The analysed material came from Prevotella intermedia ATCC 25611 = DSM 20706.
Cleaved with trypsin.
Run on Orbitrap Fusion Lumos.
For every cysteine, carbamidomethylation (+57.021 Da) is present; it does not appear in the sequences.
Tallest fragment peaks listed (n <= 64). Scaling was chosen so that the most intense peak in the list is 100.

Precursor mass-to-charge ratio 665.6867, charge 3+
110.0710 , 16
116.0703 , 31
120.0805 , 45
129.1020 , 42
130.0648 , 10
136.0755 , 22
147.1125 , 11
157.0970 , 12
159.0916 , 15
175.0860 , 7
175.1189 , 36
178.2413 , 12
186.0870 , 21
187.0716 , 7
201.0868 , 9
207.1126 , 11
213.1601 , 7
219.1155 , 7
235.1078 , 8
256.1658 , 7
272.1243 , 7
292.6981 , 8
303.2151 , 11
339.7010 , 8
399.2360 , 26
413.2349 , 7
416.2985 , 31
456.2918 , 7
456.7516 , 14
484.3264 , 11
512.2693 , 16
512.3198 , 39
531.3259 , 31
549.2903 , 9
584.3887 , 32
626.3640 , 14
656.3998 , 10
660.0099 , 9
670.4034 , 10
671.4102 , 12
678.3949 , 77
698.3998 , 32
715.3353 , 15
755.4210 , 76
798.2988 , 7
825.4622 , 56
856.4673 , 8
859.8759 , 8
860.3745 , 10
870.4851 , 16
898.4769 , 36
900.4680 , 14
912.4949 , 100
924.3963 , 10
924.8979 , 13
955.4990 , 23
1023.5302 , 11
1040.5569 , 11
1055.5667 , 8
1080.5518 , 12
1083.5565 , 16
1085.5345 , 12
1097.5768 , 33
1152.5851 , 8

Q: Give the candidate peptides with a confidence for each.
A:
1. RIELWGE[Methyl]GQSFFDIKR (good, 90%)

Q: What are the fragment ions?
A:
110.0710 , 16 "unassigned"
116.0703 , 31 "unassigned"
120.0805 , 45 "imm(F)"
129.1020 , 42 "unassigned"
130.0648 , 10 "unassigned"
136.0755 , 22 "unassigned"
147.1125 , 11 "unassigned"
157.0970 , 12 "unassigned"
159.0916 , 15 "imm(W)"
175.0860 , 7 "unassigned"
175.1189 , 36 "y(1)"
178.2413 , 12 "unassigned"
186.0870 , 21 "int GQ"
187.0716 , 7 "unassigned"
201.0868 , 9 "int GE[Methyl]"
207.1126 , 11 "int SF-CO"
213.1601 , 7 "unassigned"
219.1155 , 7 "unassigned"
235.1078 , 8 "int SF"
256.1658 , 7 "unassigned"
272.1243 , 7 "unassigned"
292.6981 , 8 "unassigned"
303.2151 , 11 "y(2)"
339.7010 , 8 "y(5)^2"
399.2360 , 26 "b(3)"
413.2349 , 7 "y(6)^2"
416.2985 , 31 "y(3)"
456.2918 , 7 "unassigned"
456.7516 , 14 "y(7)^2"
484.3264 , 11 "a(4)"
512.2693 , 16 "y(8)-NH3^2"
512.3198 , 39 "b(4)"
531.3259 , 31 "y(4)"
549.2903 , 9 "y(9)^2"
584.3887 , 32 "unassigned"
626.3640 , 14 "unassigned"
656.3998 , 10 "unassigned"
660.0099 , 9 "precursor-NH3^3"
670.4034 , 10 "a(5)"
671.4102 , 12 "unassigned"
678.3949 , 77 "y(5)"
698.3998 , 32 "b(5)"
715.3353 , 15 "unassigned"
755.4210 , 76 "b(6)"
798.2988 , 7 "unassigned"
825.4622 , 56 "y(6)"
856.4673 , 8 "unassigned"
859.8759 , 8 "unassigned"
860.3745 , 10 "unassigned"
870.4851 , 16 "a(7)"
898.4769 , 36 "b(7)"
900.4680 , 14 "unassigned"
912.4949 , 100 "y(7)"
924.3963 , 10 "unassigned"
924.8979 , 13 "unassigned"
955.4990 , 23 "b(8)"
1023.5302 , 11 "y(8)-NH3"
1040.5569 , 11 "y(8)"
1055.5667 , 8 "a(9)"
1080.5518 , 12 "y(9)-NH3"
1083.5565 , 16 "b(9)"
1085.5345 , 12 "unassigned"
1097.5768 , 33 "y(9)"
1152.5851 , 8 "b(10)-H2O"

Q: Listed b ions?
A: b3, b4, b5, b6, b7, b8 and b9.